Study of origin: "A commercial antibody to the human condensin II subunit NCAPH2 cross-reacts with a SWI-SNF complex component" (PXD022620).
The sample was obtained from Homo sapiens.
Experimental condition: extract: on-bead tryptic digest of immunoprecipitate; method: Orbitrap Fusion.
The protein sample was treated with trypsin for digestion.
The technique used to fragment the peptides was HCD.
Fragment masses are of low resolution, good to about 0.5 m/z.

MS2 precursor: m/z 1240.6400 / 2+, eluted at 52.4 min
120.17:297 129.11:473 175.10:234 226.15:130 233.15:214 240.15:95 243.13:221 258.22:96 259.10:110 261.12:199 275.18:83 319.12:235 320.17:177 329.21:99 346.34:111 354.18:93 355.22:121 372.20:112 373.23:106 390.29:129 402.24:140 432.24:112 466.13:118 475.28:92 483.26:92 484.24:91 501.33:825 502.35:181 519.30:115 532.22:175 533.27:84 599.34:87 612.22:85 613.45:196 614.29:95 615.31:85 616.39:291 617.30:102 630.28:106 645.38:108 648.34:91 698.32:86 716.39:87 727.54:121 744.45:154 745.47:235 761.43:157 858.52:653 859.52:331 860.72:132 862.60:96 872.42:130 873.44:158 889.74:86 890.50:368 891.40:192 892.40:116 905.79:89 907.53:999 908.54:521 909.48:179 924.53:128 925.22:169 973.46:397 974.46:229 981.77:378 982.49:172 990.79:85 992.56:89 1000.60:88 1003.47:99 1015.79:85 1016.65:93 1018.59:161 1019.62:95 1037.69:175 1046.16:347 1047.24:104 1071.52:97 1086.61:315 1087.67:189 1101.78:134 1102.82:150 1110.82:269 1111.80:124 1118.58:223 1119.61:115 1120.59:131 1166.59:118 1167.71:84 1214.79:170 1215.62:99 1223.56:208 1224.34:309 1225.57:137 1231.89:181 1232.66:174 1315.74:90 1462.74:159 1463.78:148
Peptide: FIEENKEKFTQLDLEDVQVR
Probability correct: 99%
Mods: none
Precursor mass error: +2.4 ppm
Intensity explained: 47%
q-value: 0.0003
Taxon: Homo sapiens
Stretches of unproven order: F1-I2, N5-K6, Q18-V19
Assignments: 501.33 -> y4+, 858.52 -> y7+, 973.46 -> y8+, 981.77 -> y16++, 890.50 -> b7+, 1046.16 -> y17++, 859.52 -> y7+ iso1, 1086.61 -> y9+, 616.39 -> y5+, 1110.82 -> y18++, 745.47 -> y6+, 175.10 -> y1+, 974.46 -> y8+ iso1, 243.13 -> b2-H2O+, 233.15 -> a2+, 261.12 -> b2+, 891.40 -> b7+ iso1, 1087.67 -> y9+ iso1, 1231.89 -> precursor-H2O++, 502.35 -> y4+ iso1, 1214.79 -> y10+, 1018.59 -> b8+, 1462.74 -> y12+, 873.44 -> b7-NH3+, 761.43 -> b6+, 744.45 -> b6-NH3+, 1463.78 -> y12+ iso1, 402.24 -> y3+, 872.42 -> b7-H2O+, 390.29 -> b3+, 519.30 -> b4+, 372.20 -> b3-H2O+, 617.30 -> y5+ iso1, 1215.62 -> y10+ iso1, 1019.62 -> b8+ iso1, 1315.74 -> y11+, 1000.60 -> b8-H2O+